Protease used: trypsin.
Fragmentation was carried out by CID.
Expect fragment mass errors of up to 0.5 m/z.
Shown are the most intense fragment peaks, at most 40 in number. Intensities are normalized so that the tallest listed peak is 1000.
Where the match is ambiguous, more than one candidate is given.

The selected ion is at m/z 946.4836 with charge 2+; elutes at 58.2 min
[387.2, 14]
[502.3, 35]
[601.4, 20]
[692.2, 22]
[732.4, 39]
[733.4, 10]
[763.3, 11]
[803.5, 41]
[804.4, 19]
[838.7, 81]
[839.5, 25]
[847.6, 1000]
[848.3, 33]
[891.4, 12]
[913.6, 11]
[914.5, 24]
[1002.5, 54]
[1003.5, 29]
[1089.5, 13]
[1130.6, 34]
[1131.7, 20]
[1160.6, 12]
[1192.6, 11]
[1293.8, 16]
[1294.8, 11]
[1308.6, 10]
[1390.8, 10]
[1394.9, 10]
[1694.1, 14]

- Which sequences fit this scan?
  VVPSDTYQAQAMVDIVR - 99%

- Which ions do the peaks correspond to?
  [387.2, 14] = none
[502.3, 35] = y4
[601.4, 20] = y5
[692.2, 22] = none
[732.4, 39] = y6
[733.4, 10] = y6 iso1
[763.3, 11] = none
[803.5, 41] = y7
[804.4, 19] = y7 iso1
[838.7, 81] = y15-H2O^2
[839.5, 25] = none
[847.6, 1000] = y15^2
[848.3, 33] = none
[891.4, 12] = none
[913.6, 11] = none
[914.5, 24] = y8-NH3
[1002.5, 54] = y9
[1003.5, 29] = y9 iso1
[1089.5, 13] = b10
[1130.6, 34] = y10
[1131.7, 20] = y10 iso1
[1160.6, 12] = b11
[1192.6, 11] = none
[1293.8, 16] = none
[1294.8, 11] = none
[1308.6, 10] = none
[1390.8, 10] = none
[1394.9, 10] = none
[1694.1, 14] = none